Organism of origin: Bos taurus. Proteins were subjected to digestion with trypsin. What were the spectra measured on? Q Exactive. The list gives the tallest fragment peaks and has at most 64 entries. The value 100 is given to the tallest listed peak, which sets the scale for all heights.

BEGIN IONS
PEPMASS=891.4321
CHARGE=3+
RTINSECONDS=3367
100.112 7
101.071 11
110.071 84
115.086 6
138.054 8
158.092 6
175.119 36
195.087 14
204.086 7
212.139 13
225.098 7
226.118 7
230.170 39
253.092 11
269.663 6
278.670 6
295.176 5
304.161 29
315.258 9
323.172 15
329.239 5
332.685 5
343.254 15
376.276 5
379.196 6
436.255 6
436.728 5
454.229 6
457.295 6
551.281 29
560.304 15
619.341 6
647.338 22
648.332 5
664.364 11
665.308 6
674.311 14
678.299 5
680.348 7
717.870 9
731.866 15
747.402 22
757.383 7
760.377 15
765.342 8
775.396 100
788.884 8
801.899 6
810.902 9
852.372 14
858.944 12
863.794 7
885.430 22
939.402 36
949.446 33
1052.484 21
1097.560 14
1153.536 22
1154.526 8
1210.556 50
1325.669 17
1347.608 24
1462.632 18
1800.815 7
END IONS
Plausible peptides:
1. [TMT6plex]-IGC[Carbamidomethyl]SQPPQIDHGTISSSSSAEER [0.99]
Chemical formula: C106[13C]4H179N32[15N]O42S
Calculated monoisotopic mass: 2671.2711 Da
Intensity explained: 84%
Bonds covered: 17 of 22
Observed mass: 2671.274 Da
Stretches of unproven order: G2-C3, P7-Q8, S18-E21
Ion assignments:
101.071: Imm-Q
110.071: Imm-H
158.092: y1-NH3
175.119: y1
195.087: int HG
225.098: int DH-CO
226.118: int QP
230.170: whole tag
253.092: int DH
304.161: y2
315.258: a1
323.172: int QPP
343.254: b1
436.255: int PPQI
454.229: int PQID
551.281: int PPQID
560.304: b3
619.341: a4
647.338: b4
665.308: y13-H2O²⁺
674.311: y13²⁺
678.299: y6
731.866: b11²⁺
747.402: a5
757.383: b5-H2O
760.377: b12²⁺
765.342: y7
775.396: b5
801.899: b13-H2O²⁺
810.902: b13²⁺
852.372: y8
885.430: prec-H2O³⁺
939.402: y9
949.446: y18²⁺
1052.484: y10
1097.560: b8
1153.536: y11
1210.556: y12
1325.669: b10
1347.608: y13
1462.632: y14
1800.815: y17